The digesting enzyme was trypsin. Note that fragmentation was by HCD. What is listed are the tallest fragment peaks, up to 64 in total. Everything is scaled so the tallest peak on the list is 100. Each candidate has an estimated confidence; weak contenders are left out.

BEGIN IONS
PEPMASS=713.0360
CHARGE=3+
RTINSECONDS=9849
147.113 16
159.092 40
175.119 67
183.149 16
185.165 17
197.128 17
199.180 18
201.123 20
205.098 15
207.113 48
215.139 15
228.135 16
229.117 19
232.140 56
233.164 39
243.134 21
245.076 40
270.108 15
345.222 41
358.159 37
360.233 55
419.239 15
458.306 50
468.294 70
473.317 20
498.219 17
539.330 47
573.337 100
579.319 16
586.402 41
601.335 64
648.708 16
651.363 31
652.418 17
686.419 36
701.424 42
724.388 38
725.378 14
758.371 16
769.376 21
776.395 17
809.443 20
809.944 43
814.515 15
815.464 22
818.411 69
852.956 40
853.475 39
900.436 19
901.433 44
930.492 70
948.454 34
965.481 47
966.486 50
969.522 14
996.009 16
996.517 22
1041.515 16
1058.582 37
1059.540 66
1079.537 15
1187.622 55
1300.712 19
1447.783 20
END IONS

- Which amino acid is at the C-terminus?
  R, that is, arginine.

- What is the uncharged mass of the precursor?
  From (m/z − 1.00728) × 3 we get 2136.086 Da.

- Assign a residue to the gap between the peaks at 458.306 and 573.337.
  A residue mass of 115.027, that of aspartate (D), matches the observed gap of 115.031.

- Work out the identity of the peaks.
  y1 +R = 175.119 | y2 +G = 232.140 | y3 +I = 345.222 | y4 +I = 458.306 | y5 +D = 573.337 | y6 +L = 686.419 | y7 +E = 815.464 | y8 +D = 930.492 | y9 +E = 1059.540 | b8 = 818.411 | b9 +F = 965.481 | y9-H2O = 1041.515 | y18-H2O^2+ = 996.009 | b9-NH3 = 948.454 | int. LED = 358.159 | b9 isotope = 966.486 | y18-H2O^2+ isotope = 996.517

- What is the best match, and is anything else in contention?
  1. KFGNNSGLFLEDELDIIGR (confidence 99%)

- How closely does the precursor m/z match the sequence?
  Since the calculated m/z is 713.0357, the error works out to +0.5 ppm.